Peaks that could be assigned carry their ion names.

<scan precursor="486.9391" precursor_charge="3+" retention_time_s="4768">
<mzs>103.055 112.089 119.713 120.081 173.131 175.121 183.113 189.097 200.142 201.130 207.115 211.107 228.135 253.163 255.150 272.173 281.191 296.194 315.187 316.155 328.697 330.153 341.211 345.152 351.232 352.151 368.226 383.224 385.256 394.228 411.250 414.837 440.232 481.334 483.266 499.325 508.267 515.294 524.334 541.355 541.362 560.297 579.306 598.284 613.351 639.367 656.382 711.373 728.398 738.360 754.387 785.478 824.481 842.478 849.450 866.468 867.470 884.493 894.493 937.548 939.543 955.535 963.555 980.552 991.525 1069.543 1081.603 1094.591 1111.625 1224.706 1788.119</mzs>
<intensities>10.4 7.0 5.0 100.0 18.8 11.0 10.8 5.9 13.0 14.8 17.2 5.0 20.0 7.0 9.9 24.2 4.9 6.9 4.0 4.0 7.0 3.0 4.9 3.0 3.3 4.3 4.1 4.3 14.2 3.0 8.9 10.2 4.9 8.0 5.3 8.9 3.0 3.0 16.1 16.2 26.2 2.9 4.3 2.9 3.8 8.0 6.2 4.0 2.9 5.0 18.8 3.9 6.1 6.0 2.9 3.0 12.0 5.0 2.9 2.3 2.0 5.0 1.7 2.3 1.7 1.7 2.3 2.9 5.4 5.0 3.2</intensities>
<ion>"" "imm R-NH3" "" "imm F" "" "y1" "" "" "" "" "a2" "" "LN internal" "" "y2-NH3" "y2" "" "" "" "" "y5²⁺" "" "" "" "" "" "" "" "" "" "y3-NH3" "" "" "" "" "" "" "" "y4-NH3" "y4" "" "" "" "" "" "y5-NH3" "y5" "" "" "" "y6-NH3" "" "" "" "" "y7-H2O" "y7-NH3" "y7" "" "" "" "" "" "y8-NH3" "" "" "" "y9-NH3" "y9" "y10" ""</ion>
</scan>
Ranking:
1. FSLNLLDDIRPR (prob. 99%)
Chemical formula: C65H107N19O19 | Error: -2.5 ppm | Intensity explained: 51% | Protein match: Methionine--tRNA ligase (metG, Q8NRZ4) | Location: 217-228 | Species: Corynebacterium glutamicum | Measured neutral mass: 1457.795 Da | Residues the ladder does not order: F1-S2, N4-L5, L6-D7, I9-R10

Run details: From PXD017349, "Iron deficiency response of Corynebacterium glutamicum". The sample was taken from Corynebacterium glutamicum ATCC 13032. Cells disrupted by bead beating; soluble proteins digested in solution with trypsin; ultrafiltered through a 10 kDa filter; nanoLC-MS/MS shotgun (DDA) and SWATH-MS on a TripleTOF 6600. Peptides were produced with trypsin as the protease. MS used: TripleTOF 6600.